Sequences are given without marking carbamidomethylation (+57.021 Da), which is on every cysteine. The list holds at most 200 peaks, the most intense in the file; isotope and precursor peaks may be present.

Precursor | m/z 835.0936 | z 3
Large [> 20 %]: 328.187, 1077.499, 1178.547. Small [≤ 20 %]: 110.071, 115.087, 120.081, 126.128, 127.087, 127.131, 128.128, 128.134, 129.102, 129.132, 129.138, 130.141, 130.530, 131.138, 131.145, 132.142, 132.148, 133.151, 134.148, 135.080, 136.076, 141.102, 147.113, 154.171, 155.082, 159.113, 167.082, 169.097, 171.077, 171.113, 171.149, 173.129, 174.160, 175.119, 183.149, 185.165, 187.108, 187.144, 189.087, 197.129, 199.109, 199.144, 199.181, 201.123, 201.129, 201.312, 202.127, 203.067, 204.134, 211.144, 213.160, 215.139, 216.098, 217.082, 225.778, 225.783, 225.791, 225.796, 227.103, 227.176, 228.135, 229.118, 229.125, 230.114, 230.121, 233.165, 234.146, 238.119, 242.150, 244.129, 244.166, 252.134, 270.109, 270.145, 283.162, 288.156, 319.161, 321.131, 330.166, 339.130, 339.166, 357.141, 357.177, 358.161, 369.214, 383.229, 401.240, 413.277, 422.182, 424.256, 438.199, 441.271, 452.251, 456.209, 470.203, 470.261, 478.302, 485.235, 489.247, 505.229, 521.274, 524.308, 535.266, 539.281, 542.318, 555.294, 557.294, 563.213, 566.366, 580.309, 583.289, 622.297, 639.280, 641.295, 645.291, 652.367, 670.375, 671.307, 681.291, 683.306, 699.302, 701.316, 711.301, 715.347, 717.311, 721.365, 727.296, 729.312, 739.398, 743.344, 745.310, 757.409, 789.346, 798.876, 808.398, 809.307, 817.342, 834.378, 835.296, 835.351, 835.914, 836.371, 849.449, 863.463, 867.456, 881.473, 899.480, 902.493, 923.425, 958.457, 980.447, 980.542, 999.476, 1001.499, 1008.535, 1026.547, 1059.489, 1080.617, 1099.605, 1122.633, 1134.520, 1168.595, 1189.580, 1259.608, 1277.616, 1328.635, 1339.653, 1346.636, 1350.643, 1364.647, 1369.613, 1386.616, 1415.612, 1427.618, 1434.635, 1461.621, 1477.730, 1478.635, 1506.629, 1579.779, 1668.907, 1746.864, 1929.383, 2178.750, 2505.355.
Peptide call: DIVLTQSPATLSVTPGDSVSLSCR
Assignment confidence: very strong
Runners-up: none
Modifications: only the fixed ones
Chemical formula: C105H179N29O39S
Calculated monoisotopic mass: 2502.2636 Da
Error: -1.8 ppm
Bonds covered: 19 of 23
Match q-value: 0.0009
Peptide ends: one end was not made by the enzyme
Stretches of unproven order: D1-I2, P8-T10, S22-C23
Ions assigned: 127.087 internal-PG-28, 141.102 internal-PA-28, 155.082 internal-PG, 159.113 internal-SV-28, 169.097 internal-PA, 171.113 internal-TP-28, 175.119 y1, 185.165 internal-IV-28, 187.108 internal-SV, 187.144 internal-LT-28, 197.129 internal-LT-18, 199.109 internal-TP, 201.123 a2, 202.127 a2+i, 203.067 internal-DS, 213.160 internal-IV, 215.139 internal-LT, 216.098 internal-QS, 229.118 b2, 230.114 internal-TQ, 230.121 b2+i, 252.134 internal-PAT-18, 270.109 internal-PGD, 270.145 internal-PAT, 288.156 internal-SVT, 328.187 b3, 357.141 internal-PGDS, 357.177 internal-SPAT, 383.229 internal-PATL, 401.240 internal-TLSV, 413.277 a4, 422.182 y3, 441.271 b4, 456.209 internal-PGDSV, 470.261 internal-PATLS, 524.308 b5-18, 535.266 y4, 542.318 b5, 622.297 y5, 652.367 b6-18, 670.375 b6, 721.365 y6, 739.398 b7-18, 757.409 b7, 808.398 y7, 923.425 y8, 980.447 y9, 1008.535 b10-18, 1026.547 b10, 1059.489 y10-18, 1077.499 y10, 1178.547 y11, 1259.608 y12-18, 1277.616 y12, 1346.636 y13-18, 1364.647 y13, 1477.730 y14, 1746.864 y17

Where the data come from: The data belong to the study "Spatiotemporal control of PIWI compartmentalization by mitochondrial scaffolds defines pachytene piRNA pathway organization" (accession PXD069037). This one is from Mus musculus. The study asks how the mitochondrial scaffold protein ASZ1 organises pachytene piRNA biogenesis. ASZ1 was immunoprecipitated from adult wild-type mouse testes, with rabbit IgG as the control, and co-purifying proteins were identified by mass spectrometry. Sample details: material: testis; genotype: wild type; time: adult; extract: immunoprecipitate. Cleavage enzyme: trypsin. These spectra were measured on Q Exactive. These are deconvoluted peaks, so an ion of higher charge, the precursor included, can appear at its 1+ m/z.